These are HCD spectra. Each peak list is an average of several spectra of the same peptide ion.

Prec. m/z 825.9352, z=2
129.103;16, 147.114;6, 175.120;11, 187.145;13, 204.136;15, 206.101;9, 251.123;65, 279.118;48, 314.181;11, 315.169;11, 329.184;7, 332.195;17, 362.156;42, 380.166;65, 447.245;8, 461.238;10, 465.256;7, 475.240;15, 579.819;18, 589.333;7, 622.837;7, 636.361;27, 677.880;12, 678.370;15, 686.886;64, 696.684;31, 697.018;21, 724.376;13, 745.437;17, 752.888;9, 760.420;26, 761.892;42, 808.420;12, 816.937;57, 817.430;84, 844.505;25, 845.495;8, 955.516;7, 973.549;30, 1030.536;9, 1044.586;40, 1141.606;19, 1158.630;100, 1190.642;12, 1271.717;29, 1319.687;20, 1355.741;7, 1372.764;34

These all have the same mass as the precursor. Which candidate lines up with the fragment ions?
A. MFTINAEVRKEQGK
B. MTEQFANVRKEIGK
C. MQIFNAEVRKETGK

It is A, MFTINAEVRKEQGK.

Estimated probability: 0.99
Ion assignments:
mz,ion
1158.630,y10
817.430,precursor-NH3^2+
251.123,a2
380.166,b3
686.886,y12^2+
816.937,precursor-H2O^2+
279.118,b2
362.156,b3-H2O
1044.586,y9
1372.764,y12
973.549,y8
1271.717,y11
636.361,y11^2+
760.420,y13^2+
844.505,y7
1319.687,b11
1141.606,y10-NH3
579.819,y10^2+
745.437,y6
332.195,y3
129.103,y1-H2O
204.136,y2
678.370,y12-NH3^2+
475.240,b4-H2O
724.376,b12^2+
677.880,y12-H2O^2+
1190.642,b10
315.169,y3-NH3
314.181,y3-H2O
461.238,y4
752.888,b13^2+
845.495,y7 13C
589.333,y5
329.184,int(TIN)
1355.741,y12-NH3
147.114,y1